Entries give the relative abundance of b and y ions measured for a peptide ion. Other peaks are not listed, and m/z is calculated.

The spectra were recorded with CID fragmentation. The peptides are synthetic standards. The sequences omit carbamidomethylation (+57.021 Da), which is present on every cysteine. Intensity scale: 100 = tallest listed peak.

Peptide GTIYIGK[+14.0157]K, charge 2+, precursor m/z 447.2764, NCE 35
- 147.113 | 5 y1
- 159.076 | 3 b2
- 272.160 | 8 b3
- 289.223 | 3 y2
- 311.700 | 5 y5^2
- 346.245 | 40 y3
- 368.242 | 61 y6^2
- 374.224 | 2 b7^2
- 418.766 | 10 y7^2
- 435.224 | 12 b4
- 459.329 | 48 y4
- 548.308 | 8 b5
- 605.329 | 4 b6
- 622.392 | 100 y5
- 735.476 | 17 y6
- 747.440 | 3 b7

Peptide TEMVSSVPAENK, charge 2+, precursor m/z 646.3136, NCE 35
- 231.098 | 14 b2
- 261.156 | 5 y2
- 362.138 | 20 b3
- 390.198 | 2 y3
- 461.235 | 24 y4
- 531.268 | 11 y10^2
- 548.238 | 7 b5
- 558.288 | 100 y5
- 595.790 | 2 y11^2
- 635.271 | 8 b6
- 657.357 | 13 y6
- 734.339 | 22 b7
- 744.389 | 20 y7
- 831.421 | 64 y8
- 902.429 | 1 b9
- 930.489 | 18 y9
- 1031.471 | 2 b10
- 1061.530 | 20 y10
- 1145.514 | 1 b11

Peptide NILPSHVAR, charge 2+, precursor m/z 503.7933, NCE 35
- 228.134 | 21 b2
- 333.688 | 7 y6^2
- 341.218 | 29 b3
- 381.219 | 2 b7^2
- 390.230 | 45 y7^2
- 446.772 | 2 y8^2
- 482.283 | 1 y4
- 569.315 | 2 y5
- 666.368 | 100 y6
- 761.430 | 1 b7
- 779.452 | 30 y7